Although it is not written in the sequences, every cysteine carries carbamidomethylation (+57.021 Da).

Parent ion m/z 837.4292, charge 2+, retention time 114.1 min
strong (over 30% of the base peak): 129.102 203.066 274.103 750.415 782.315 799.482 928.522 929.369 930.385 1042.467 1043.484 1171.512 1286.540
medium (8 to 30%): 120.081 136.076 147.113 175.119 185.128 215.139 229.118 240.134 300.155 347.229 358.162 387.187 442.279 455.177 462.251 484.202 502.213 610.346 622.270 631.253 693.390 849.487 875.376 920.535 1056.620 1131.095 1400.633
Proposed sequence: (-17.03)-QDLDYKEPLFPGIR
Reliability: 0.90
PTMs: cyclisation to pyroglutamate on the N-terminus | Elemental formula: C78H116N18O23 | Monoisotopic mass: 1672.8461 Da | Matched intensity: 26% | Cleavages seen: 6 of 13 | Neutral mass: 1672.844 Da
Peak labels:
175.119 → y1
442.279 → y4
799.482 → y7
928.522 → y8
1056.620 → y9
610.346 → y10²⁺
455.177 → b4
875.376 → b7
120.081 → imm. F
136.076 → imm. Y
Apparently also in the isolation window: SDALDEIFCCDSLK, 2+, precursor 836.86. Ions: y1 147.113, b2 203.066, b3 274.103, y3 347.229, b4 387.187, b5 502.213, b6 631.253, y6 782.315, y8 1042.467, y9 1171.512, y10 1286.540

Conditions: Protein digestion was performed with trypsin. How were the spectra acquired? On Orbitrap Exploris 480, using HCD.